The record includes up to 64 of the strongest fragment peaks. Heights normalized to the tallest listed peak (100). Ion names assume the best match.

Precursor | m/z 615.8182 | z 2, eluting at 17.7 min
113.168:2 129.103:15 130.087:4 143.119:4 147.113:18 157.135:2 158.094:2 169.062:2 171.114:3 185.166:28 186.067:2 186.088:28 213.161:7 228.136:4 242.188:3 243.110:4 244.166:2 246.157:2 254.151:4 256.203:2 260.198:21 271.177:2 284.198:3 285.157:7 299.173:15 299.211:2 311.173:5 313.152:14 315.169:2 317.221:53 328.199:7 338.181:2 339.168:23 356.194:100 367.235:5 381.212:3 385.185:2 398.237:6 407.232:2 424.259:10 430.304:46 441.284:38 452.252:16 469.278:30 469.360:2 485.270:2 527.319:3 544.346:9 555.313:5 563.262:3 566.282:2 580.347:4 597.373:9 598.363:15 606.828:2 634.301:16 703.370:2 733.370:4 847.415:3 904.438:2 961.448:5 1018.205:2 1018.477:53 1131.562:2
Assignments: 246.157 is y2, 563.262 is y5, 634.301 is y6, 733.370 is y7, 847.415 is y8, 904.438 is y9, 961.448 is y10, 1018.477 is y11, 1131.562 is y12, 566.282 is y12++, 213.161 is b2, 158.094 is y1-NH3, 185.166 is a2, 242.188 is a3
Call: VLGGGNVAMDAAR 50%; alternatively VIGGGNVAMDAAR 50%
The sequence fits with Ile and with Leu.
Neutral mass: 1229.622 Da

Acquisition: Source organism: Desulfofundulus sp. TPOSR. Sample details: strain: TPOSR (DSM 110707); genome: GCF_011393055.1; material: cells; treatment: lactate (20 mM) as electron donor; time: mid-exponential phase. Proteins were cut into peptides with trypsin. Measured on Orbitrap Exploris 480 (HCD).